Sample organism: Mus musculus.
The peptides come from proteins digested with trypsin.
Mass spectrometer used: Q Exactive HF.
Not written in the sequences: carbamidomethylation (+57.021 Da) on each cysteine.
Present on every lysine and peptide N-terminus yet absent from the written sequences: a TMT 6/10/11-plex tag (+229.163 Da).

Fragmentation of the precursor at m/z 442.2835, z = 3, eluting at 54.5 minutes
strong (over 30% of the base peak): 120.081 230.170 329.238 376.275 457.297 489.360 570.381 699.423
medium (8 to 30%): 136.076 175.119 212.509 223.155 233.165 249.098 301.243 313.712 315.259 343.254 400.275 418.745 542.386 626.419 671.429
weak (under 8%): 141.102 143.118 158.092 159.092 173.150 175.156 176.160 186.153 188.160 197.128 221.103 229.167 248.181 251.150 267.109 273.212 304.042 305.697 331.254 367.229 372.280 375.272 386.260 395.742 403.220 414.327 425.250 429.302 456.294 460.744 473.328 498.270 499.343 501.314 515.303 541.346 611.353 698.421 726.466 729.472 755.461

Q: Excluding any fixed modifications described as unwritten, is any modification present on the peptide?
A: No.

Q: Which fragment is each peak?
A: 376.275 is y1, 489.360 is y2, 626.419 is y3, 313.712 is y3++, 755.461 is y4, 329.238 is b1, 400.275 is b2, 457.297 is b3, 570.381 is b4, 699.423 is b5, 418.745 is b6++, 301.243 is a1, 372.280 is a2, 429.302 is a3, 542.386 is a4, 671.429 is a5, 223.155 is internal-HL-CO, 249.098 is internal-EH-H2O, 251.150 is internal-HL, 267.109 is internal-EH, 230.170 is cleaved tag

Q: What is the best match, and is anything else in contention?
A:
1) VAGLEHLK (0.99)